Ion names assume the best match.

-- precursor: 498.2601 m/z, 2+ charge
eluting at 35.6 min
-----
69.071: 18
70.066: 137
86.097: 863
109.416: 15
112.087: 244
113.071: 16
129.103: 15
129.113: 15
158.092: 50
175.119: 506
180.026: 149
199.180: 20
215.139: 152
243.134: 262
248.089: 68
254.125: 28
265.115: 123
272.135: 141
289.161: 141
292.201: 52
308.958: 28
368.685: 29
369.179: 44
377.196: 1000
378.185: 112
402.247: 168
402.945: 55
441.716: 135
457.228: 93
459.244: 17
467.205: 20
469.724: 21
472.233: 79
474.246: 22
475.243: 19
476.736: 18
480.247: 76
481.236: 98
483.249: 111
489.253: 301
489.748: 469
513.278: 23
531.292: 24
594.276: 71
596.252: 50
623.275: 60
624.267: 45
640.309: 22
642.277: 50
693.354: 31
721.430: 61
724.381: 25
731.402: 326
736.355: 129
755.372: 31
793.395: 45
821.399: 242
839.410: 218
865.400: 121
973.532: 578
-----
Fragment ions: [(175.119, "y1"), (402.247, "y3"), (724.381, "y6"), (839.410, "y7"), (272.135, "b2"), (594.276, "b5"), (821.399, "b7"), (158.092, "y1-NH3"), (513.278, "y4-NH3"), (254.125, "b2-H2O"), (129.113, "a1"), (489.253, "precursor-H2O 2+"), (489.748, "precursor-NH3 2+"), (112.087, "R-NH3 immonium")]
Peptide: RS(fo)HGQVQR
How sure: strong, 90%
Precursor mass error: -0.0 ppm; Matched intensity: 31%; Measured neutral mass: 994.506 Da

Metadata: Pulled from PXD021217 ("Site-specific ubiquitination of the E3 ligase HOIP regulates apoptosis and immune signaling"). Sample species: Homo sapiens. The sample: strain: HEK293T; material: cells; extract: GST-linear TUBE pulldown, in-gel tryptic digest. The peptides result from digestion with trypsin. For these measurements the instrument was Q Exactive and fragmentation was done by HCD.